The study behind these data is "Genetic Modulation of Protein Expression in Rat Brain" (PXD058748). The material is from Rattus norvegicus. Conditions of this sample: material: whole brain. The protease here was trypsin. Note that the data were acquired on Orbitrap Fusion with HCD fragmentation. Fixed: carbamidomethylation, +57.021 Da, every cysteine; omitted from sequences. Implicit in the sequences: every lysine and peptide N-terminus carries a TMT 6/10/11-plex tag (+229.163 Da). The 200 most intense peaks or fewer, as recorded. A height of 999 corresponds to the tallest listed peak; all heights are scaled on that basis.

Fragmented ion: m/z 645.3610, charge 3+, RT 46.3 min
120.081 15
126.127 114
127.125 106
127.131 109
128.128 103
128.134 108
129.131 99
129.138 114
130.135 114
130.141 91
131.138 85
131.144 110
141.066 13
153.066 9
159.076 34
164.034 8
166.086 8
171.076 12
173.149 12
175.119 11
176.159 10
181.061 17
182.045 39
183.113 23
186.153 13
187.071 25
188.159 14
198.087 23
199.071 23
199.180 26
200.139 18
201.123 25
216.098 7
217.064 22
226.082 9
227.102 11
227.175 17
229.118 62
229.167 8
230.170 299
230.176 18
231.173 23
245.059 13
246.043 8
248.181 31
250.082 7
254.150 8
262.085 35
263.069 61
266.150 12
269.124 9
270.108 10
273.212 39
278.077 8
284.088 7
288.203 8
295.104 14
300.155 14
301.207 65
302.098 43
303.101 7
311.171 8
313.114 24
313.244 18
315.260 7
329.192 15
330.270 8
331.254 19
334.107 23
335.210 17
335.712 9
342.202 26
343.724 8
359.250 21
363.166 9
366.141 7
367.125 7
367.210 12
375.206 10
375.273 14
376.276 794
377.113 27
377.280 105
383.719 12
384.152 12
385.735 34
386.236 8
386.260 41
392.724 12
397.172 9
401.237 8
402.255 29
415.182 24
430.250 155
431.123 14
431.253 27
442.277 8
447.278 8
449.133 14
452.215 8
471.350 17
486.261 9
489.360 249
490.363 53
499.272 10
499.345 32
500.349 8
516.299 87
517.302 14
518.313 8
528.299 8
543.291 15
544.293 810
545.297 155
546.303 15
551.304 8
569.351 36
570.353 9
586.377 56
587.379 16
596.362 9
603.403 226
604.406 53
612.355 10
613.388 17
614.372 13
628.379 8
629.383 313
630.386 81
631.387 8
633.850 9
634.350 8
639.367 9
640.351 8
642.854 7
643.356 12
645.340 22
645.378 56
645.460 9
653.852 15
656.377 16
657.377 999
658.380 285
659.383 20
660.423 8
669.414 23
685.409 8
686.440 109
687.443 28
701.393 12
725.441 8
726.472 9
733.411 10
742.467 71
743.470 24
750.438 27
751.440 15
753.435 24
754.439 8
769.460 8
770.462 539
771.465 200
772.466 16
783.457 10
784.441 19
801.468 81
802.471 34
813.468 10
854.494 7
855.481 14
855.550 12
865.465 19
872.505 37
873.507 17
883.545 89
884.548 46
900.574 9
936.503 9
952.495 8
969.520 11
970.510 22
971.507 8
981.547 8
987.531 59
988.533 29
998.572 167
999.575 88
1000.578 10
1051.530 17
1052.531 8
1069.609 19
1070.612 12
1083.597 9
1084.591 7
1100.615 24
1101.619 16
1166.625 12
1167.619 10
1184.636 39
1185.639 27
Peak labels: y1 +K (376.276), y2 +I (489.360), y3 +N (603.403), y4 +M(ox) (750.438), y5 +D (865.465), y6 +A (936.503), y7 +D (1051.530), y12+++ (545.297), b1 +A (301.207), b2 +E (430.250), b3 +N (544.293), b4 +L (657.377), b5 +L (770.462), b6 +L (883.545), b7 +D (998.572), b8 +A (1069.609), b9 +D (1184.636), y1-NH3 (359.250), y2-H2O (471.350), y3-NH3 (586.377), y4-CH4SO (686.440), y4-NH3 (733.411), y4-NH3++ (367.210), y5-CH4SO (801.468), y6-CH4SO (872.505), y7-CH4SO (987.531), y8-CH4SO (1100.615), b4-NH3 (640.351), b5-NH3 (753.435), b7-NH3 (981.547), b9-H2O (1166.625), a1 (273.212), a2 (402.255), a3 (516.299), a4 (629.383), a5 (742.467), a6 (855.550), int(DA-CO) (159.076), int(DA) (187.071), int(LL-CO) (199.180), int(LD-CO) (201.123), int(LL) (227.175), int(LD) (229.118), int(M(ox)N) (262.085), int(DM(ox)) (263.069), int(LDA) (300.155), int(DAD) (302.098), int(ADM(ox)) (334.107), int(LLD) (342.202), int(DM(ox)N) (377.113), int(LDAD) (415.182), int(DADM(ox)) (449.133), whole tag (230.170), reporter ion (126.127), reporter ion (127.125), reporter ion (127.131), reporter ion (128.128), reporter ion (128.134), reporter ion (129.131), reporter ion (129.138), reporter ion (130.135), reporter ion (130.141), reporter ion (131.138), reporter ion (131.144), whole tag isotope (231.173), int(DAD) isotope (303.101), y1 isotope (377.280), b2 isotope (431.253), y2 isotope (490.363), a3 isotope (517.302), y3-NH3 isotope (587.379), y3 isotope (604.406), a4 isotope (630.386), a4 2nd isotope (631.387), b4 isotope (658.380), b4 2nd isotope (659.383), y4-CH4SO isotope (687.443), a5 isotope (743.470), y4 isotope (751.440), b5-NH3 isotope (754.439), b5 isotope (771.465), b5 2nd isotope (772.466), y5-CH4SO isotope (802.471), y6-CH4SO isotope (873.507), b6 isotope (884.548), y7-CH4SO isotope (988.533), b7 isotope (999.575), b7 2nd isotope (1000.578), y7 isotope (1052.531), b8 isotope (1070.612), y8-CH4SO isotope (1101.619), b9-H2O isotope (1167.619), b9 isotope (1185.639)
Interpretation: AENLLLDADM(ox)NIK
Confidence: firm
Modified residues: oxidation on M10 | Calculated mass: 1933.0596 Da | Matched intensity: 86% | Backbone bonds with an ion: 12 of 12 | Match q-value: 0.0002 | Residues the ladder does not order: none